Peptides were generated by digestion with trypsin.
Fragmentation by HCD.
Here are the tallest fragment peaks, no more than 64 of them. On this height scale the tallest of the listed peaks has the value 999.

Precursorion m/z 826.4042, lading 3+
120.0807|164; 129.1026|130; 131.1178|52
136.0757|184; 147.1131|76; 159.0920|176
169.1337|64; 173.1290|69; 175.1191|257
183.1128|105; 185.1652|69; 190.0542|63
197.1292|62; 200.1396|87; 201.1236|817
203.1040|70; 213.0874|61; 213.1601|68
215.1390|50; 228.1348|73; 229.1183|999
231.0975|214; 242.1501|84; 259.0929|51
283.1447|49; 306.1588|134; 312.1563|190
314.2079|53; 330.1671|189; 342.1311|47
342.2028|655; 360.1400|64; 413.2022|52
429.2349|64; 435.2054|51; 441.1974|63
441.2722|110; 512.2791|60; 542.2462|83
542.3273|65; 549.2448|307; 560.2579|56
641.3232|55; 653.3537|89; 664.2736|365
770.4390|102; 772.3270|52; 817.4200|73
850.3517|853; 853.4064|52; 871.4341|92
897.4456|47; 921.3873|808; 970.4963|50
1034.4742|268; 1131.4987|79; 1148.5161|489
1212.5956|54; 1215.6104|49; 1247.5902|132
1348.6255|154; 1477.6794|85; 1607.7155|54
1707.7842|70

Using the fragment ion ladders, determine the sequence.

A neutral mass of 2476.191 Da follows from the precursor at m/z 826.4042 with charge 3+.

y series | from C-terminus | start H2O + H+ (19.018):
y1 175.1191: +156.1013 = R
y2 306.1588: +131.0397 = M
y3 435.2054: +129.0466 = E
y4 549.2448: +114.0394 = N
y5 664.2736: +115.0288 = D
y6 850.3517: +186.0781 = W
y7 921.3873: +71.0356 = A
y8 1034.4742: +113.0869 = L/I
y9 1148.5161: +114.0419 = N
y10 1247.5902: +99.0741 = V
y11 1348.6255: +101.0353 = T
y12 1477.6794: +129.0539 = E
y14 1707.7842: +230.1048 = a gap, perhaps E + T, or M + V
Step from the last y ion to MH+: 769.41 = an open gap

The b series is read from the N-terminus and starts from a proton (1.007):
b2 229.1183: +228.1110 = a gap, perhaps D + L/I, or E + V, or M + P
b3 342.2028: +113.0845 = L/I
b4 441.2722: +99.0694 = V
b? 770.4390: +329.1668 = an open gap

The steps fix {228.1110}LV{329.1668}{230.1048}ETVNLAWDNEMR, where a mass stands for residues that they leave open. L stands for leucine or isoleucine, which have the same mass.

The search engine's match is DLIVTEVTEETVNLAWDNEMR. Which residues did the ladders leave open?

The gap of 228.1110 is DL, calculated 228.111.
The gap of 329.1668 is TEV, calculated 329.159.
The gap of 230.1048 is TE, calculated 230.090.
Calculated mass 2476.179 Da; observed 2476.191 Da.

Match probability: 0.99
Identified fragments: W immonium 159.0920, y1 175.1191, internal-IV-CO 185.1652, internal-NL-CO 200.1396, a2 201.1236, internal-TE-CO 203.1040, internal-TE-H2O 213.0874, internal-IV 213.1601, internal-NL 228.1348, b2 229.1183, internal-TE 231.0975, internal-EE 259.0929, y2 306.1588, internal-VTE-H2O 312.1563, a3 314.2079, internal-VTE 330.1671, internal-TEE-H2O 342.1311, b3 342.2028, internal-TEE 360.1400, internal-VTEV 429.2349, y3 435.2054, b4 441.2722, y4 549.2448, b6-H2O 653.3537, y5 664.2736, b7 770.4390, y6 850.3517, y7 921.3873, y8 1034.4742, y9-NH3 1131.4987, y9 1148.5161, b11-H2O 1212.5956, y10 1247.5902, y11 1348.6255, y12 1477.6794, y14 1707.7842